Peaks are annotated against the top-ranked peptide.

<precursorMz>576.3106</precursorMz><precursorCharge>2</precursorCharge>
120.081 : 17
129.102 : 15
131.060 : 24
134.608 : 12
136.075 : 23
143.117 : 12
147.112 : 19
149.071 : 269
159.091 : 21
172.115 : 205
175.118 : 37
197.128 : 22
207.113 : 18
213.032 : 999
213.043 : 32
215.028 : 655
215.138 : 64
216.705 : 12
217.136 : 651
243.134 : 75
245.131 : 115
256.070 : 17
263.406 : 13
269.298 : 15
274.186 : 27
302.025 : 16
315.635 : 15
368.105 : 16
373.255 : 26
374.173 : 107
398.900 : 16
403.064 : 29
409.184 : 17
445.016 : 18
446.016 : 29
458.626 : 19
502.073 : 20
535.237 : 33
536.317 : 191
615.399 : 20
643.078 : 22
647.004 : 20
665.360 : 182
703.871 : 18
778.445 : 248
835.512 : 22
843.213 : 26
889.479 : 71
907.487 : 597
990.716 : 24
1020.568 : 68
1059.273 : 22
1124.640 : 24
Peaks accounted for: {"y1": 175.118, "y2": 274.186, "y3": 373.255, "y4": 536.317, "y5": 665.360, "y6": 778.445, "y7": 907.487, "y8": 1020.568, "b2": 245.131, "b3": 374.173, "y7-H2O": 889.479, "a2": 217.136, "internal-IE-CO": 215.138, "internal-IE": 243.134, "internal-EIEY": 535.237, "Imm-Y": 136.075}
Plausible peptides:
1. MIEIEYVVR (prob. 99%)
Chemical formula: C52H86N12O15S; Calculated mass: 1150.6056 Da; Error: +0.9 ppm; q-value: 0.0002; Protein match: YebG family protein (THSYN_03970, A0A2K8U3P5); Protein positions: 1-9; Organism: Candidatus Thiodictyon; Measured neutral mass: 1150.607 Da; Order taken from the database: none

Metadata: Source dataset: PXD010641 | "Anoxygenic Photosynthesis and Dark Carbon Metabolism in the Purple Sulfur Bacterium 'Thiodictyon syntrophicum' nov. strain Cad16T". Sample: Candidatus Thiodictyon syntrophicum str. Cad16. The sample: strain: Cad16T; genome: GCA_002813775.1; material: cells from in situ dialysis bag culture; medium: autotrophic Pfennig's medium II; setting: Lake Cadagno chemocline, in situ. Protein cleavage by trypsin. Run on Q Exactive, fragmented with HCD.